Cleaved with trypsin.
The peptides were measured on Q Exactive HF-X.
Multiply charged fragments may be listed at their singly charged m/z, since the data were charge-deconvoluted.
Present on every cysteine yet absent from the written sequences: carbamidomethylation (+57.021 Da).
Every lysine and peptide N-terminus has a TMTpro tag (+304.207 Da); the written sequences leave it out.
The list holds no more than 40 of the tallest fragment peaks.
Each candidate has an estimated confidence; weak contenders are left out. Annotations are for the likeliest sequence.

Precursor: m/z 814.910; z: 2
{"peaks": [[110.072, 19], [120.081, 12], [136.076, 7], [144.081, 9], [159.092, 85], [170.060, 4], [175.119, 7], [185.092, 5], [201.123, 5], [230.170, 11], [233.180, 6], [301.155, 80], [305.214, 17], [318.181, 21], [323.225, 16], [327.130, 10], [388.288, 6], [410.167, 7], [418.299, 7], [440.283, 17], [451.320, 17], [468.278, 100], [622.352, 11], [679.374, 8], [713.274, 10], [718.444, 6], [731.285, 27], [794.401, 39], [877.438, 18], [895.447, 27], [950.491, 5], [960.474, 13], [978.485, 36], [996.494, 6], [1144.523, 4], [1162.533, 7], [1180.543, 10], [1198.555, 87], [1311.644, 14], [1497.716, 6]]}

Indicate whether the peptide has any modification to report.
Negative.

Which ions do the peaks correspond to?
318.181 -> y2+, 468.278 -> b1+, 622.352 -> b3+, 679.374 -> b4+, 794.401 -> b5+, 895.447 -> b6+, 996.494 -> b7+, 1198.555 -> b9+, 1311.644 -> b10+, 1497.716 -> b11+, 877.438 -> b6-H2O+, 978.485 -> b7-H2O+, 1180.543 -> b9-H2O+, 440.283 -> a1+, 327.130 -> internal-PGGD, 136.076 -> Imm-Y, 159.092 -> Imm-W, 305.214 -> cleaved tag

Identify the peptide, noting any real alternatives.
- YPGGDTTSDIWL, probability 99%

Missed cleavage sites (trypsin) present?
Count: 0.

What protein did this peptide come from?
Methanethiol oxidase (LOC103054962, A0A9F2QBY8), residues 460 to 471.

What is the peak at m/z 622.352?
At m/z 622.352 the ion is b3+, which denotes the first 3 residues (YPG), charge 1+.